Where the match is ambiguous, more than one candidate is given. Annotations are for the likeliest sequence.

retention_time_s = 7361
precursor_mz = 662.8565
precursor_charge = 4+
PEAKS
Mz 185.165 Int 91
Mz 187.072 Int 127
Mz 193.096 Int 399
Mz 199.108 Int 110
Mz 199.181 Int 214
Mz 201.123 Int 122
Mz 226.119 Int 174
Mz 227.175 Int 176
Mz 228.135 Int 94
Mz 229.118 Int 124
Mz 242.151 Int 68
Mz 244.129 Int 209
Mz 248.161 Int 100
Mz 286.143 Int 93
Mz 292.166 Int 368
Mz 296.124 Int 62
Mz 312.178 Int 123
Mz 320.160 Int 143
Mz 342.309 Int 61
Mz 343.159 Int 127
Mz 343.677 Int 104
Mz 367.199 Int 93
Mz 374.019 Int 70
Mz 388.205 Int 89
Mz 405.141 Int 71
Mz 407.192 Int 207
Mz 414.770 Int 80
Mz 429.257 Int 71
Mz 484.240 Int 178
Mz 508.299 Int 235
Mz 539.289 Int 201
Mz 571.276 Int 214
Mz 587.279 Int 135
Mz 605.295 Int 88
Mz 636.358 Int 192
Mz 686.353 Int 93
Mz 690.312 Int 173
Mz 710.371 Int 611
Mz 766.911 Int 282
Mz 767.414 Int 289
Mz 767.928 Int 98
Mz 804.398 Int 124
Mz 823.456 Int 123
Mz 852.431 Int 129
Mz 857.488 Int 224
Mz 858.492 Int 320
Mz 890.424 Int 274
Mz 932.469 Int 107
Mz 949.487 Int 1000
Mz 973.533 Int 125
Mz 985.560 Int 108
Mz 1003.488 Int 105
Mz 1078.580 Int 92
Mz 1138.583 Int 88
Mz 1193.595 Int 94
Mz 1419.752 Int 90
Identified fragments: [(312.178, "y2"), (508.299, "y4"), (636.358, "y5"), (852.431, "y7"), (949.487, "y8"), (539.289, "y9++"), (1419.752, "y13"), (710.371, "y13++"), (766.911, "y14++"), (823.456, "y15++"), (320.160, "b2"), (407.192, "b3"), (605.295, "b5"), (890.424, "b8"), (932.469, "y8-NH3"), (587.279, "b5-H2O"), (686.353, "b6-H2O"), (193.096, "a1"), (292.166, "a2"), (187.072, "int(AD)"), (199.108, "int(PT)"), (199.181, "int(LL-CO)"), (201.123, "int(TV)"), (226.119, "int(QP)"), (227.175, "int(LL)"), (228.135, "int(IGG)"), (229.118, "int(DL)"), (244.129, "int(DK)"), (343.159, "int(GGLD)"), (484.240, "int(PTVAD)"), (767.414, "y14++ 13C")]
Peptide: (+57.02)-YVSPTVADLLIGGLDKPTDQPVHR [0.70]

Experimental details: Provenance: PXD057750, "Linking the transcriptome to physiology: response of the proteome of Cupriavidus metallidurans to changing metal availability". Organism: Cupriavidus metallidurans CH34. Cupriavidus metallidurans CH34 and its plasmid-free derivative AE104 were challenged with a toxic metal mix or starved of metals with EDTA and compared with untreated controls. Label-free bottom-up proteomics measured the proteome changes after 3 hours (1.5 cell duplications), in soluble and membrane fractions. Sample details: medium: Tris-buffered mineral salt medium with sodium gluconate. Digestion protease: trypsin. Acquisition: HCD on Orbitrap Exploris 480.